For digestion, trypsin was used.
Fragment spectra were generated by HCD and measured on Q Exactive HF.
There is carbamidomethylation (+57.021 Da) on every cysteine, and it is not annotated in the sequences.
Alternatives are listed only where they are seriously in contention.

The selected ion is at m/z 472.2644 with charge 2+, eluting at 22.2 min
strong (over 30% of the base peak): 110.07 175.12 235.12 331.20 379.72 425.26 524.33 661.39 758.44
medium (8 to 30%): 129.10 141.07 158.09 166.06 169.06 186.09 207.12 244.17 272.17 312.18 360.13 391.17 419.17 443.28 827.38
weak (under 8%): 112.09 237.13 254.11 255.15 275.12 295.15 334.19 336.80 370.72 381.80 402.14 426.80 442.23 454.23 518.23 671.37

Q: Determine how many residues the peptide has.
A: A total of 8 residues.

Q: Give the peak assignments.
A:
- 524.33: y4
- 379.72: y6++
- 175.12: y1
- 331.20: y5++
- 110.07: imm(H)
- 235.12: int PH
- 425.26: y3
- 758.44: y6
- 661.39: y5
- 186.09: b2
- 312.18: y2
- 169.06: b2-NH3
- 207.12: int PH-CO
- 158.09: a2
- 255.15: a3
- 334.19: int PHV
- 237.13: int HV
- 112.09: imm(R-NH3)
- 295.15: y2-NH3

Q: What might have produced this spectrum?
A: ANPHVIHR - 99%

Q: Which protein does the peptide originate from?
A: Receptor-like cytoplasmic kinase 1 (CARK1, Q9LUT0), residues 191 to 198 (not unique: other genes encoding it, 1).

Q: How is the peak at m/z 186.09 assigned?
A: m/z 186.09 represents b2, namely the first 2 residues (AN), charge 1+.

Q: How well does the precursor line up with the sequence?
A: -0.6 ppm, based on a calculated m/z of 472.2647.

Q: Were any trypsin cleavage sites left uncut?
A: No missed cleavages.